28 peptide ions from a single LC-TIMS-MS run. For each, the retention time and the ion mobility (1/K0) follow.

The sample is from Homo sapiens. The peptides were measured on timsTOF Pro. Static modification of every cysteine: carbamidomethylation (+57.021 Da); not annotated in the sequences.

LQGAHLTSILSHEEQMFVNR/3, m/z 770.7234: 68.7 min, 1/K0 0.930
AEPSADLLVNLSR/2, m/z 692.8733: 66.2 min, 1/K0 0.990
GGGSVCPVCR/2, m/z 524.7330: 19.4 min, 1/K0 0.833
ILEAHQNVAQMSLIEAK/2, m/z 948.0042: 53.6 min, 1/K0 1.183
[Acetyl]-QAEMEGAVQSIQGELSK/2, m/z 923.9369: 48.8 min, 1/K0 1.094
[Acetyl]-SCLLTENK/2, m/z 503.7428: 32.2 min, 1/K0 0.833
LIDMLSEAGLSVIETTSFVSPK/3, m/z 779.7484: 105.4 min, 1/K0 1.052
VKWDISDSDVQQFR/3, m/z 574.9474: 56.4 min, 1/K0 0.850
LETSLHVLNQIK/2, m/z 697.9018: 50.7 min, 1/K0 1.017
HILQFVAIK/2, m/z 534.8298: 53.7 min, 1/K0 0.895
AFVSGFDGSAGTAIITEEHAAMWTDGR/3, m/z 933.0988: 81.1 min, 1/K0 1.002
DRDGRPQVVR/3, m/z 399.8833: 11.6 min, 1/K0 0.758
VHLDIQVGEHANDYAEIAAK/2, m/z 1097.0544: 55.1 min, 1/K0 1.219
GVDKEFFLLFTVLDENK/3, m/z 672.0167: 103.5 min, 1/K0 0.853
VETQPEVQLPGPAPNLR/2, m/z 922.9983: 61.1 min, 1/K0 1.122
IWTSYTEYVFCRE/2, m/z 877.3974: 74.4 min, 1/K0 1.081
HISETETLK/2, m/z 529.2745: 17.9 min, 1/K0 0.855
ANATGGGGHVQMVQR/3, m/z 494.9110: 19.7 min, 1/K0 0.859
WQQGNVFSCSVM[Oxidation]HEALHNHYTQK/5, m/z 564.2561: 42.8 min, 1/K0 0.840
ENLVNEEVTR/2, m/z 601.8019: 35.5 min, 1/K0 0.915
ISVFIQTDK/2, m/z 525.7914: 48.6 min, 1/K0 0.867
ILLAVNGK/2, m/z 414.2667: 39.4 min, 1/K0 0.773
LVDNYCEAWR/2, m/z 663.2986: 47.5 min, 1/K0 0.935
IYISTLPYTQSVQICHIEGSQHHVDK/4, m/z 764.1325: 59.1 min, 1/K0 0.987
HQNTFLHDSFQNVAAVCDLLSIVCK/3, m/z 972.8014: 96.8 min, 1/K0 1.026
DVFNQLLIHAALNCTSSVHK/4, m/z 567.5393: 75.3 min, 1/K0 0.800
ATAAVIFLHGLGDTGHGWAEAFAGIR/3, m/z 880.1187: 91.8 min, 1/K0 1.031
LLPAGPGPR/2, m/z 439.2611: 33.1 min, 1/K0 0.781